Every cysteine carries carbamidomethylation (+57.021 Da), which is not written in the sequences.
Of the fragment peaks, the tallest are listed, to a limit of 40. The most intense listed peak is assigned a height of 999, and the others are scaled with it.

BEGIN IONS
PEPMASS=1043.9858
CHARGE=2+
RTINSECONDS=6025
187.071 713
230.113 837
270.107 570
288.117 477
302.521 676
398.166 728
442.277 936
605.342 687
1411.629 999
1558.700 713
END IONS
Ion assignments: 1411.63 [y13], 442.28 [y4], 230.11 [int(TQ)], 398.17 [b4-H2O], 187.07 [b2], 1558.70 [y14], 605.34 [y5], 270.11 [b3-H2O], 288.12 [b3]
Sequences that fit: {"DATQIFGGNGFMNEYPVAR": "strong"}
Modifications: none | Formula: C92H135N25O29S | Theoretical neutral mass: 2085.9578 Da | Error: -0.4 ppm | Explained intensity: 91% | Bonds covered: 6 of 18 | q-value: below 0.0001

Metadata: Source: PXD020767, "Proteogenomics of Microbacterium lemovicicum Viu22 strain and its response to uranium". The sample was sourced from Microbacterium sp. LEw-1055. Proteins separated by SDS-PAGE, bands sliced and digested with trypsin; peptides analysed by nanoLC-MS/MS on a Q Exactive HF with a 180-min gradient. The proteins had been digested by trypsin. Tandem mass spectra were obtained on Q Exactive HF.